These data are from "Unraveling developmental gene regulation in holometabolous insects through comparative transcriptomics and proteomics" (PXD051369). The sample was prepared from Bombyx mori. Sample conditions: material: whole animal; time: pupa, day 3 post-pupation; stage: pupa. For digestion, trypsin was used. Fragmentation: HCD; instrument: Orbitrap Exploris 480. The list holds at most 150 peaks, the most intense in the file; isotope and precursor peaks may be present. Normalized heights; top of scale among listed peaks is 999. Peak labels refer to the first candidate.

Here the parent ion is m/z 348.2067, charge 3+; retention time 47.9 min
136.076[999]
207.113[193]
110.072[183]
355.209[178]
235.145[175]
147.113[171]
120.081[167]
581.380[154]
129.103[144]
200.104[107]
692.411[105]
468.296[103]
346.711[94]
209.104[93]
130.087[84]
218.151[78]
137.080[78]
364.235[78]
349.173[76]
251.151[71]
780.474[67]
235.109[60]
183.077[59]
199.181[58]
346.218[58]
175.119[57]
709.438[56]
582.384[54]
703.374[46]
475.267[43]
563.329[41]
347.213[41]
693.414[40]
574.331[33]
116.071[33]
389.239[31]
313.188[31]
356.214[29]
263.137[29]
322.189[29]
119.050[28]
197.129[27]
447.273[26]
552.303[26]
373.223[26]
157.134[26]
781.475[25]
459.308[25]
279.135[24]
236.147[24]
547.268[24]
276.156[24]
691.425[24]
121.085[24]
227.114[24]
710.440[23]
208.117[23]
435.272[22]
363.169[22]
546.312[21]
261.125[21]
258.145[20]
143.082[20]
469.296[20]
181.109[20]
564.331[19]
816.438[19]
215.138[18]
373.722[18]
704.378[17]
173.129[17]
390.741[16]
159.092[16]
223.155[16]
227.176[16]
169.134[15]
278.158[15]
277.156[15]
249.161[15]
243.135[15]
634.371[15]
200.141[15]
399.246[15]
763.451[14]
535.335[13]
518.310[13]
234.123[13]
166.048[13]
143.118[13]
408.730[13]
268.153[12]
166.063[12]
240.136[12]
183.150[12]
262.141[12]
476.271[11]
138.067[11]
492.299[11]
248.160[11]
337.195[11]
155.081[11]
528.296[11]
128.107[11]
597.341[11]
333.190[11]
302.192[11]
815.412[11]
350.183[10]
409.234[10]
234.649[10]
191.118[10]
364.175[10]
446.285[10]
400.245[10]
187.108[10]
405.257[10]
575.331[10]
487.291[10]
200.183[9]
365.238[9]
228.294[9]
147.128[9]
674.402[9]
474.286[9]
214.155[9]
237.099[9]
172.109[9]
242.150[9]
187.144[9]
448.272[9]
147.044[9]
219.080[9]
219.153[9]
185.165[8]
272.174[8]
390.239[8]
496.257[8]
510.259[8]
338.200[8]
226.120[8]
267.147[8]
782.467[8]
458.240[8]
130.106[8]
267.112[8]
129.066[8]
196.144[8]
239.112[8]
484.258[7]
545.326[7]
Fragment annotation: 147.113 is y1; 218.151 is y2; 355.209 is y3; 468.296 is y4; 234.649 is y4++; 581.380 is y5; 709.438 is y6; 780.474 is y7; 390.741 is y7++; 263.137 is b2; 129.103 is y1-H2O; 130.087 is y1-NH3; 200.141 is y2-H2O; 692.411 is y6-NH3; 763.451 is y7-NH3; 235.145 is a2; 172.109 is internal-AQ-CO; 181.109 is internal-HA-CO; 199.181 is internal-LL-CO; 200.104 is internal-AQ; 207.113 is internal-YA-CO; 209.104 is internal-HA; 214.155 is internal-QL-CO; 223.155 is internal-LH-CO; 227.176 is internal-LL; 235.109 is internal-YA; 242.150 is internal-QL; 251.151 is internal-LH; 313.188 is internal-AQL; 322.189 is internal-LHA; 363.169 is internal-YAQ; 364.235 is internal-LLH; 435.272 is internal-LLHA; 110.072 is imm. H; 136.076 is imm. Y; 130.106 is y1-H2O 13C; 137.080 is imm. Y 13C; 200.183 is internal-LL-CO 13C; 208.117 is internal-YA-CO 13C; 219.153 is y2 13C; 236.147 is a2 13C; 356.214 is y3 13C; 364.175 is internal-YAQ 13C; 365.238 is internal-LLH 13C; 469.296 is y4 13C; 582.384 is y5 13C; 693.414 is y6-NH3 13C; 710.440 is y6 13C; 781.475 is y7 13C
Suggested sequence: VYAQLLHAK
P(correct): 0.99
Not ruled out: none in contention
Mods: none | Formula: C49H79N13O12 | Calculated monoisotopic mass: 1041.5971 Da | Explained intensity: 66% | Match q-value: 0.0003 | Species: Bombyx mori | Observed mass: 1041.598 Da